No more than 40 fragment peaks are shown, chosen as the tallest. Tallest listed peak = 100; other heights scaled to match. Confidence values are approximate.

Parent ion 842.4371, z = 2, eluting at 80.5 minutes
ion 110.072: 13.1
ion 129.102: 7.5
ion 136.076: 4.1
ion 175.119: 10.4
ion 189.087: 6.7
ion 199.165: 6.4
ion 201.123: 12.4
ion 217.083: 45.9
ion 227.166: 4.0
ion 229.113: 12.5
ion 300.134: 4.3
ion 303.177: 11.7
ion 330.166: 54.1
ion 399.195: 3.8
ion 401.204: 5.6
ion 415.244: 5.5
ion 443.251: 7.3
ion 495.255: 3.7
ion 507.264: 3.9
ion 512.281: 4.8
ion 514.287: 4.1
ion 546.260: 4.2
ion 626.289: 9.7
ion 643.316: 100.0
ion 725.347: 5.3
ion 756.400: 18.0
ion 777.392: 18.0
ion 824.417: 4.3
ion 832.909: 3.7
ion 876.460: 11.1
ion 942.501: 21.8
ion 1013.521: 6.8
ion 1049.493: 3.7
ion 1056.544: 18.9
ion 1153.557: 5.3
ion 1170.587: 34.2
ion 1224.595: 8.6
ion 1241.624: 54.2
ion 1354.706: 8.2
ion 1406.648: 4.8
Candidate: SELIANNVSLPGGEQR [very strong]
Modified residues: none
Elemental formula: C70H118N22O26
Mass error: +0.5 ppm
Matched intensity: 78%
Fragment ions:
y6 643.316
y12 1241.624
b3 330.166
b2 217.083
y11 1170.587
y9 942.501
y10 1056.544
y7 756.400
internal SL 201.123
y2 303.177
y1 175.119
y6-17 626.289
y12-17 1224.595
y13 1354.706
b4 443.251
a2 189.087
y11-17 1153.557
b7-17 725.347
b8-17 824.417
y5 546.260
b5 514.287

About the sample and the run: Material from Gallus gallus was analysed. Conditions of this sample: strain: specific-pathogen-free White Leghorn; material: spleen; time: 4 days post-infection. The protein sample was treated with trypsin for digestion. Spectrometer: Q Exactive.